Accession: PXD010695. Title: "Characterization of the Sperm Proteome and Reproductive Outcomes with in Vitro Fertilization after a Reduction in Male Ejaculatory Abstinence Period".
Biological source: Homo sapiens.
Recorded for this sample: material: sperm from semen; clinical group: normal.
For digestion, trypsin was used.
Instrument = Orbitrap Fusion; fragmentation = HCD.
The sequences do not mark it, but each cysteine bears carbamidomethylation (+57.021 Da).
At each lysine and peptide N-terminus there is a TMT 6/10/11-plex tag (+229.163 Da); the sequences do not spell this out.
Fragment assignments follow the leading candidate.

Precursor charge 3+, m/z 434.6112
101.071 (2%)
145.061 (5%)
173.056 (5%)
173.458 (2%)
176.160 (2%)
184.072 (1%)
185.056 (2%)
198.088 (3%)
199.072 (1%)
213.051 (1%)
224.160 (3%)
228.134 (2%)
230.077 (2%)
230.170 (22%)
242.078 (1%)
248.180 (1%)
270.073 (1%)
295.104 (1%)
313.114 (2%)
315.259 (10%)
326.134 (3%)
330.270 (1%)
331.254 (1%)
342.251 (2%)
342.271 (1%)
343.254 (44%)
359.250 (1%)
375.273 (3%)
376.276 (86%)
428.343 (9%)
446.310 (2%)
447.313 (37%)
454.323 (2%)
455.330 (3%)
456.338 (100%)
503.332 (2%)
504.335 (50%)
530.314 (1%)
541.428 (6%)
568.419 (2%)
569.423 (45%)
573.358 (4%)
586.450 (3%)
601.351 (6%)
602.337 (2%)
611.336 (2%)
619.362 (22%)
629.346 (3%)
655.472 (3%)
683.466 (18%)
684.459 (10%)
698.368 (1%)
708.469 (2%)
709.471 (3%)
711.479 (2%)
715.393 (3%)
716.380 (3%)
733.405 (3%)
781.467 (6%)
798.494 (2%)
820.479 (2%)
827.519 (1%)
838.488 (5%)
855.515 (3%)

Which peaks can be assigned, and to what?
456.338 is b2; 376.276 is y1; 504.335 is y3; 569.423 is b3; 343.254 is b1; 447.313 is y2; 619.362 is y4; 230.170 is tag ion; 683.466 is b4; 315.259 is a1; 428.343 is a2; 781.467 is b5-NH3; 541.428 is a3; 601.351 is y4-H2O; 173.056 is int. N(deam)G; 838.488 is b6-NH3; 145.061 is int. N(deam)G-CO; 733.405 is y5; 855.515 is b6; 655.472 is a4; 224.160 is y2 2+; 716.380 is y5-NH3; 602.337 is y4-NH3; 230.077 is int. NN(deam); 228.134 is int. LN; 798.494 is b5; 359.250 is y1-NH3; 827.519 is a6

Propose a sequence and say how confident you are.
LLLNN(deam)GAK, 99%